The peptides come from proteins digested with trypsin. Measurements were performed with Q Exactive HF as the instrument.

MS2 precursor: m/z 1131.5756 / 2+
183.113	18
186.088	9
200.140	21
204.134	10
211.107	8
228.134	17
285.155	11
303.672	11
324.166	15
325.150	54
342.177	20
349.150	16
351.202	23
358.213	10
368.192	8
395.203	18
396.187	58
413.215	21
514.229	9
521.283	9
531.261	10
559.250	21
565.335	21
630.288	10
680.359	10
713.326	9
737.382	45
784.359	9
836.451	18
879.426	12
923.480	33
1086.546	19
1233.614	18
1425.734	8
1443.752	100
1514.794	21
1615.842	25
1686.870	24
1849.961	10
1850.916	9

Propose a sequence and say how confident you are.
QVNAYATAPLFYSVGDTLFGK
Confidence: high
Competing matches: none

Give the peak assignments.
186.088 internal NA; 200.140 a2; 204.134 y2; 211.107 b2-NH3; 228.134 b2; 285.155 internal VNA; 324.166 b3-H2O; 325.150 b3-NH3; 342.177 b3; 349.150 internal NAY; 351.202 y3; 358.213 internal PLF; 395.203 b4-H2O; 396.187 b4-NH3; 413.215 b4; 559.250 b5-NH3; 565.335 y5; 630.288 b6-NH3; 680.359 y6; 737.382 y7; 836.451 y8; 923.480 y9; 1086.546 y10; 1233.614 y11; 1425.734 y13-H2O; 1443.752 y13; 1514.794 y14; 1615.842 y15; 1686.870 y16

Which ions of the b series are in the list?
b2, b3 and b4.